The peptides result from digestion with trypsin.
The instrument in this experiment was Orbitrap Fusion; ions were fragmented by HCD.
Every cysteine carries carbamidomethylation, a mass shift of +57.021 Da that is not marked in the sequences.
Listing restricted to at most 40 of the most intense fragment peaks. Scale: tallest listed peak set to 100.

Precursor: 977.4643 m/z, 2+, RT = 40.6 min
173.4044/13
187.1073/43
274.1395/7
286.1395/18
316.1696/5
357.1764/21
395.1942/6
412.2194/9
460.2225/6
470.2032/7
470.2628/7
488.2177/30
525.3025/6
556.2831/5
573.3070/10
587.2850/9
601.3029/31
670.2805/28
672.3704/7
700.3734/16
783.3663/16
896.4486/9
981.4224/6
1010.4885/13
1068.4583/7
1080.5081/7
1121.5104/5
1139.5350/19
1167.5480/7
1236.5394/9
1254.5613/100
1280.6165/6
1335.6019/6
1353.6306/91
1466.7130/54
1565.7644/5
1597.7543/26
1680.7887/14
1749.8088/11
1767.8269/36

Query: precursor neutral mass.
The calculation (m/z − 1.00728) × 2 returns 1952.914 Da.

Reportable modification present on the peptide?
No.

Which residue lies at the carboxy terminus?
The residue is alanine (A).

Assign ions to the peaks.
y2+ +PA: 187.1073
y3+ +S: 274.1395
y7+: 670.2805
y8+ +I: 783.3663
y9+ +L: 896.4486
y10+ +N: 1010.4885
y11+ +E: 1139.5350
y12+ +D: 1254.5613
y13+ +V: 1353.6306
y14+ +L: 1466.7130
y15+ +M: 1597.7543
b3+ +GDL: 286.1395
b4+ +A: 357.1764
b5+ +M: 488.2177
b6+ +L: 601.3029
b7+ +V: 700.3734
b15+: 1565.7644
b16+ +D: 1680.7887
b17+ +S: 1767.8269
y12-H2O+: 1236.5394
b5-H2O+: 470.2032
b17-H2O+: 1749.8088
a5+: 460.2225
a6+: 573.3070
internal-LAM: 316.1696
internal-ENLI: 470.2628

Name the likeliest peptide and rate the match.
GDLAMLVDENLIHGSDSPA
Chance of being right: 0.99

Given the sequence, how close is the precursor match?
Compared with the calculated m/z (977.4648), the error amounts to -0.5 ppm.